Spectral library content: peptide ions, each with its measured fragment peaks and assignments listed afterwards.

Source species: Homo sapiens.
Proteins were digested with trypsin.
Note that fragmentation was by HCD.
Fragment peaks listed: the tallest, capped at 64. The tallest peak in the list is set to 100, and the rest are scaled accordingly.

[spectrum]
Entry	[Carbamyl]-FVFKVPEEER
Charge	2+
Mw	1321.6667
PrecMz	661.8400
m/z,интенсивность,отнесение
97.029,7,
101.071,7,
102.055,8,imm(E)
110.072,24,
112.051,21,
120.081,65,imm(F)
129.066,2,
129.102,98,
130.065,3,
130.086,8,
136.062,33,
136.075,21,
143.118,3,
147.113,15,
152.057,56,
155.081,3,
157.097,2,
158.092,3,y1-NH3
159.092,7,
163.086,34,a1
169.134,8,int VP-CO
175.119,41,y1
191.081,72,b1
197.129,4,int VP
201.123,11,
215.140,2,
219.150,21,int VF-CO
227.102,2,int PE
231.148,2,
233.165,17,
243.133,3,
244.166,3,
247.144,13,int VF
256.165,8,
260.196,3,
261.158,14,
267.113,3,
276.170,35,int FK
290.149,43,b2
304.161,23,y2
307.144,4,
312.048,4,
330.060,3,
357.223,3,
375.239,12,int VFK
423.035,7,
433.201,13,y3
497.283,3,
586.328,3,
621.375,3,
642.274,9,y5-NH3
659.298,100,y5
664.373,4,
717.393,3,
758.242,3,
758.367,52,y6
788.415,3,
831.444,4,
832.456,4,
886.463,29,y7
951.481,10,
955.446,3,
1033.528,33,y8
1035.521,4,
Est. probability: 99%

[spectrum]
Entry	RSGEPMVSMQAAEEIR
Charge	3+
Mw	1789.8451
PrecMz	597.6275
m/z,интенсивность,отнесение
110.072,12,
120.082,15,
129.103,16,
130.087,10,
136.077,12,
143.083,8,int AA
145.062,10,int SG
147.114,14,
175.120,31,y1
183.150,11,
191.086,8,int SM-CO
200.141,20,
201.107,12,int PM-CO
211.146,10,
215.141,8,
216.100,7,
217.139,9,
219.081,7,int SM
226.120,9,
228.136,13,
229.102,12,int PM
245.134,11,
264.133,8,b5^2
272.173,21,
288.206,20,y2
325.189,17,
330.697,8,
354.180,7,
369.227,9,
379.225,100,
399.712,10,y7-H2O^2
413.701,12,b8-H2O^2
417.250,11,y3
422.703,12,b8^2
430.207,26,b4
506.591,22,
527.260,16,b5
546.296,15,y4
563.337,11,
588.281,8,
595.806,27,
617.330,49,y5
630.306,12,a6
645.338,30,
658.302,64,b6
660.397,10,
688.367,61,y6
707.354,22,
710.859,19,
729.379,19,
757.438,36,
759.385,53,
799.404,19,y7-NH3
816.425,46,y7
818.415,8,
826.395,28,b8-H2O
827.387,15,b8-NH3
844.399,28,b8
947.463,18,y8
949.478,11,
967.579,19,
975.447,12,b9
1017.479,8,y9-NH3
1034.502,23,y9
Est. probability: 99%